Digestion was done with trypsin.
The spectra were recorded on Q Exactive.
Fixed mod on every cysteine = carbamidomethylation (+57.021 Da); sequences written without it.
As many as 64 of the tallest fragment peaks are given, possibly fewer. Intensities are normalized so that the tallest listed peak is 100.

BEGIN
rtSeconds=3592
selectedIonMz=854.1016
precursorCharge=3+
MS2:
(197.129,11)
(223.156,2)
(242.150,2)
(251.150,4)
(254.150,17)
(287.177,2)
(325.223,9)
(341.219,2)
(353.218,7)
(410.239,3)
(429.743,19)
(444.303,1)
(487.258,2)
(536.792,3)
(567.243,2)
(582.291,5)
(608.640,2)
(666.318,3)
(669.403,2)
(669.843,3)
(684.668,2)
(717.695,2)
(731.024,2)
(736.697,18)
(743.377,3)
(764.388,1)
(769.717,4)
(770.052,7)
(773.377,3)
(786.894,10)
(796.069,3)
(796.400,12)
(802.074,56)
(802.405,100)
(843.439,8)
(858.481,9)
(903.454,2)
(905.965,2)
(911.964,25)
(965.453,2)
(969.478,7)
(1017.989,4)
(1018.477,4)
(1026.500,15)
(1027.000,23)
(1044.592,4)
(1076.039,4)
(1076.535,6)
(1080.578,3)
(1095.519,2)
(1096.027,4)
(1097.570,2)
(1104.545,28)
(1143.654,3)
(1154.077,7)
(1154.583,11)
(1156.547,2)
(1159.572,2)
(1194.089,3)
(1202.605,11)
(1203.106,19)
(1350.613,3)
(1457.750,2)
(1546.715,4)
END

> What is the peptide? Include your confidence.
GVPVGVNDHLSFHEVDVGEELRR
P(correct): 0.99

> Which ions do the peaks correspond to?
y21+++ isotope at 802.41 | y21+++ at 802.07 | y19++ at 1104.55 | y15++ at 911.96 | y17++ isotope at 1027.00 | y7++ at 429.74 | y21++ isotope at 1203.11 | b3+ at 254.15 | y17++ at 1026.50 | y20++ isotope at 1154.58 | y21++ at 1202.61 | y13++ at 786.89 | a4+ at 325.22 | y7+ at 858.48 | y14++ at 843.44 | y20+++ isotope at 770.05 | y16++ at 969.48 | b4+ at 353.22 | y20++ at 1154.08 | y18++ isotope at 1076.54 | internal PVGVND at 582.29 | y20+++ at 769.72 | y19-NH3++ at 1096.03 | y18++ at 1076.04 | y17-NH3++ at 1017.99 | b5+ at 410.24 | y9++ at 536.79 | y21-NH3++ at 1194.09 | y11++ at 669.84 | y12++ at 743.38 | y15-NH3++ at 903.45 | y4++ at 287.18 | y8++ at 487.26 | y3+ at 444.30